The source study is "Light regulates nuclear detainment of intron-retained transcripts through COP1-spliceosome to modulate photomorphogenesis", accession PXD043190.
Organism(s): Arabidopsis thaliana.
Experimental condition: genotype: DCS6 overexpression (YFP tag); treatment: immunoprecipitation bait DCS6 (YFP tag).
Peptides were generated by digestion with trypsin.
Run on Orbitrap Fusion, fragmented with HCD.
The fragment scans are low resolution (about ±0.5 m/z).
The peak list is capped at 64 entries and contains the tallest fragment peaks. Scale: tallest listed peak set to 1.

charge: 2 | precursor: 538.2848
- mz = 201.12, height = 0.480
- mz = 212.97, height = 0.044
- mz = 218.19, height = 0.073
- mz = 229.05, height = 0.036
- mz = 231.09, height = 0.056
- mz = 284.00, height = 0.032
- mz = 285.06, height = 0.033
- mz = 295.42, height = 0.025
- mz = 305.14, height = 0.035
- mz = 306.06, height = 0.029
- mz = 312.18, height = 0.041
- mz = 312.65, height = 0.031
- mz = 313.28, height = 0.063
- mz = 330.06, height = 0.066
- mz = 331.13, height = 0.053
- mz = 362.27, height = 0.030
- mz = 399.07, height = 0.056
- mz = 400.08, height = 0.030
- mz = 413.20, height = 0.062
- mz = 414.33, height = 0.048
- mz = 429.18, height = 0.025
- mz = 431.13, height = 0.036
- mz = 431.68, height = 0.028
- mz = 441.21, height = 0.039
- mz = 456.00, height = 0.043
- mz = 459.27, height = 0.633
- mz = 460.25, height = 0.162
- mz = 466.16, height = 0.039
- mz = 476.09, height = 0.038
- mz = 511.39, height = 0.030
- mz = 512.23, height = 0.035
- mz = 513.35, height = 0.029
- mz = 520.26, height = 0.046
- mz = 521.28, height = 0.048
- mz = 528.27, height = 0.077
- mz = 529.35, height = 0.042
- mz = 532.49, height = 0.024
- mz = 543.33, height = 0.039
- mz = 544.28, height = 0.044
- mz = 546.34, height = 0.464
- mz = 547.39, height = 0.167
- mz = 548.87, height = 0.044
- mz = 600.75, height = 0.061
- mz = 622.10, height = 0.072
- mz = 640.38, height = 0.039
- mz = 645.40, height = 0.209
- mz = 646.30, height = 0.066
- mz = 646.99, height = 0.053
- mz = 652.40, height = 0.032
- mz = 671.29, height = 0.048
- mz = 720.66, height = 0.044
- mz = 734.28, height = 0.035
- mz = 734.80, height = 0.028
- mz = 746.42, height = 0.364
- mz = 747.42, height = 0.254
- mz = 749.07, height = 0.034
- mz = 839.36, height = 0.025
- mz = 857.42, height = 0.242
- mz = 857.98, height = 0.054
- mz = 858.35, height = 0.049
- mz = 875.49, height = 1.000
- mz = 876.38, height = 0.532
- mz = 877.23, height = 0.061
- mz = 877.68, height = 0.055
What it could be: {"TVETVSPGSAK": "99%"}
Modifications: none
Chemical formula: C45H78N12O18
Intensity explained: 69%
Backbone bonds with an ion: 8 of 10
Precursor neutral mass: 1074.555 Da
Cleavage: one end was not made by the enzyme
Order taken from the database: T1-V2, A10-K11
Identified fragments:
- mz = 201.12, height = 0.480, label = b2
- mz = 212.97, height = 0.044, label = none
- mz = 218.19, height = 0.073, label = y2
- mz = 229.05, height = 0.036, label = none
- mz = 231.09, height = 0.056, label = none
- mz = 284.00, height = 0.032, label = none
- mz = 285.06, height = 0.033, label = none
- mz = 295.42, height = 0.025, label = none
- mz = 305.14, height = 0.035, label = y3
- mz = 306.06, height = 0.029, label = none
- mz = 312.18, height = 0.041, label = b3-H2O
- mz = 312.65, height = 0.031, label = none
- mz = 313.28, height = 0.063, label = none
- mz = 330.06, height = 0.066, label = none
- mz = 331.13, height = 0.053, label = none
- mz = 362.27, height = 0.030, label = y4
- mz = 399.07, height = 0.056, label = none
- mz = 400.08, height = 0.030, label = none
- mz = 413.20, height = 0.062, label = b4-H2O
- mz = 414.33, height = 0.048, label = none
- mz = 429.18, height = 0.025, label = none
- mz = 431.13, height = 0.036, label = b4
- mz = 431.68, height = 0.028, label = none
- mz = 441.21, height = 0.039, label = none
- mz = 456.00, height = 0.043, label = none
- mz = 459.27, height = 0.633, label = y5
- mz = 460.25, height = 0.162, label = y5 isotope
- mz = 466.16, height = 0.039, label = none
- mz = 476.09, height = 0.038, label = none
- mz = 511.39, height = 0.030, label = none
- mz = 512.23, height = 0.035, label = b5-H2O
- mz = 513.35, height = 0.029, label = none
- mz = 520.26, height = 0.046, label = none
- mz = 521.28, height = 0.048, label = none
- mz = 528.27, height = 0.077, label = y6-H2O
- mz = 529.35, height = 0.042, label = none
- mz = 532.49, height = 0.024, label = none
- mz = 543.33, height = 0.039, label = none
- mz = 544.28, height = 0.044, label = none
- mz = 546.34, height = 0.464, label = y6
- mz = 547.39, height = 0.167, label = y6 isotope
- mz = 548.87, height = 0.044, label = none
- mz = 600.75, height = 0.061, label = none
- mz = 622.10, height = 0.072, label = none
- mz = 640.38, height = 0.039, label = none
- mz = 645.40, height = 0.209, label = y7
- mz = 646.30, height = 0.066, label = y7 isotope
- mz = 646.99, height = 0.053, label = none
- mz = 652.40, height = 0.032, label = none
- mz = 671.29, height = 0.048, label = none
- mz = 720.66, height = 0.044, label = none
- mz = 734.28, height = 0.035, label = none
- mz = 734.80, height = 0.028, label = none
- mz = 746.42, height = 0.364, label = y8
- mz = 747.42, height = 0.254, label = none
- mz = 749.07, height = 0.034, label = none
- mz = 839.36, height = 0.025, label = none
- mz = 857.42, height = 0.242, label = y9-H2O
- mz = 857.98, height = 0.054, label = none
- mz = 858.35, height = 0.049, label = none
- mz = 875.49, height = 1.000, label = y9
- mz = 876.38, height = 0.532, label = y9 isotope
- mz = 877.23, height = 0.061, label = none
- mz = 877.68, height = 0.055, label = none